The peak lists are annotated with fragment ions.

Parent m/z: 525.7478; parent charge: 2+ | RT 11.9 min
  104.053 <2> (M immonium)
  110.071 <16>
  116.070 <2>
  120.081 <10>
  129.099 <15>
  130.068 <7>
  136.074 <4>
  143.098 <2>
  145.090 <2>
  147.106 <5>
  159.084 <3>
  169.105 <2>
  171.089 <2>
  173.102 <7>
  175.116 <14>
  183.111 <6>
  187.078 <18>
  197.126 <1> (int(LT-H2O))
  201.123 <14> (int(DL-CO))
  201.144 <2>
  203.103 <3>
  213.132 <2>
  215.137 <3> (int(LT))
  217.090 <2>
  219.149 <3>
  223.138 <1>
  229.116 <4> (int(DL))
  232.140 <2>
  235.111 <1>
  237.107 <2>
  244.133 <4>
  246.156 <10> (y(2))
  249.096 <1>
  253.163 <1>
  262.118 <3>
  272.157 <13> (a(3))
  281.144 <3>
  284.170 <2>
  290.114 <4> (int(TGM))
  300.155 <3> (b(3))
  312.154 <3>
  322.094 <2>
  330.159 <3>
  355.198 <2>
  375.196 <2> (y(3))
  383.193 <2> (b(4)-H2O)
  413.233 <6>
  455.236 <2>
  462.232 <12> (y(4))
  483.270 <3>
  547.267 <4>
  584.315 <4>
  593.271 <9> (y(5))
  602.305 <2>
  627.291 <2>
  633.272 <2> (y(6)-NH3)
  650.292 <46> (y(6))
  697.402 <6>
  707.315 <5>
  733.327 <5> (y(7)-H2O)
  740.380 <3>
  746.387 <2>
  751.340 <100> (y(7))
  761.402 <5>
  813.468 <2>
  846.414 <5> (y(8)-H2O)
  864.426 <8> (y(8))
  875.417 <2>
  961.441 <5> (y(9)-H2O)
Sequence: ADLTGMSEAR (0.99)
Modifications: none
Chemical formula: C41H71N13O17S
Calculated mass: 1049.4812 Da
Bond coverage: 7 of 9
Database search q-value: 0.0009
Stretches of unproven order: A1-D2, A9-R10

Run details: Enzyme: trypsin.